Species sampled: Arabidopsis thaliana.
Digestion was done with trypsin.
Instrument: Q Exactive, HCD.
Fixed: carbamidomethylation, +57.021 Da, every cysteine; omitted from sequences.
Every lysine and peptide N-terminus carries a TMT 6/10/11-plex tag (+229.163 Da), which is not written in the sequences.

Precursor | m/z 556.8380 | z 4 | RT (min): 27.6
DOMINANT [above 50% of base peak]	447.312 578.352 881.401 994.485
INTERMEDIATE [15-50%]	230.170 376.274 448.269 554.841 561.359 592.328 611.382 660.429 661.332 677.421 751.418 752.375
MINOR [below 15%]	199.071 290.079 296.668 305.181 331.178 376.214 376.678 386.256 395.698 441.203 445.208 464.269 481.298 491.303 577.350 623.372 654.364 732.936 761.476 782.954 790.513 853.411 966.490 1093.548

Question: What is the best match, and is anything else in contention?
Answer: AFLVTNQLKPYDK
Assignment confidence: high
Other possibilities: nothing close

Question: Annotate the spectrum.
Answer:
230.170: whole tag
376.214: y(4)++
376.274: y(1)+
448.269: b(2)+
491.303: y(2)+
554.841: y(5)++
561.359: b(3)+
611.382: y(6)++
654.364: y(3)+
660.429: b(4)+
751.418: y(4)+
761.476: b(5)+
782.954: y(9)++
Further peaks fit a co-eluting peptide: SFQCELVMAK [z=3] - y(2)+ 447.312, b(2)+ 464.269, y(3)+ 578.352, b(3)+ 592.328, y(4)+ 677.421, b(5)+ 881.401, b(6)+ 994.485, b(7)+ 1093.548